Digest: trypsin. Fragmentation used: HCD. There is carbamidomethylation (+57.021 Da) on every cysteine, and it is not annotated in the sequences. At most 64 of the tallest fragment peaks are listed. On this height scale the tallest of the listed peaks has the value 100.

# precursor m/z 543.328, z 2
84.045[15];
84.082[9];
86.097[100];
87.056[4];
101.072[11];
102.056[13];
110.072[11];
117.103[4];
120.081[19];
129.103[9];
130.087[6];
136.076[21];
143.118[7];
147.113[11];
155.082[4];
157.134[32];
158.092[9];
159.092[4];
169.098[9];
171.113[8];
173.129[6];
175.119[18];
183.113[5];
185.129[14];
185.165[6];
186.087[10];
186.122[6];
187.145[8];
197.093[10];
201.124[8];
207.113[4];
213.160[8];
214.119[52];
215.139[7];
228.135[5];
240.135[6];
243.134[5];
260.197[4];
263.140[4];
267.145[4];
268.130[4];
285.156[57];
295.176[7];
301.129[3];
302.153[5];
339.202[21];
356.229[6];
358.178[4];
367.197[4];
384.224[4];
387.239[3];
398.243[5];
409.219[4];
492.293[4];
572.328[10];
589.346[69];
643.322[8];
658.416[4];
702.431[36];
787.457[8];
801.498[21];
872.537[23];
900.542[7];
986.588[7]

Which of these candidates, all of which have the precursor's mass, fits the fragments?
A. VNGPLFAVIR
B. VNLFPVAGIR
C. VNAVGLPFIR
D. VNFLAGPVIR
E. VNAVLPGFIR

E (VNAVLPGFIR).

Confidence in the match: almost certain
Ions assigned: 86.097 immonium L/I | 87.056 immonium N | 120.081 immonium F | 143.118 AV-CO internal | 155.082 PG internal | 158.092 y1-NH3 | 171.113 AV internal | 175.119 y1 | 185.165 VL-CO internal | 186.087 NA internal | 186.122 a2 | 197.093 b2-NH3 | 213.160 VL internal | 214.119 b2 | 267.145 b3-H2O | 268.130 b3-NH3 | 285.156 b3 | 295.176 y5++ | 302.153 PGF internal | 356.229 a4 | 367.197 b4-NH3 | 384.224 b4 | 398.243 NAVL internal | 492.293 y4 | 589.346 y5 | 702.431 y6 | 801.498 y7 | 872.537 y8 | 986.588 y9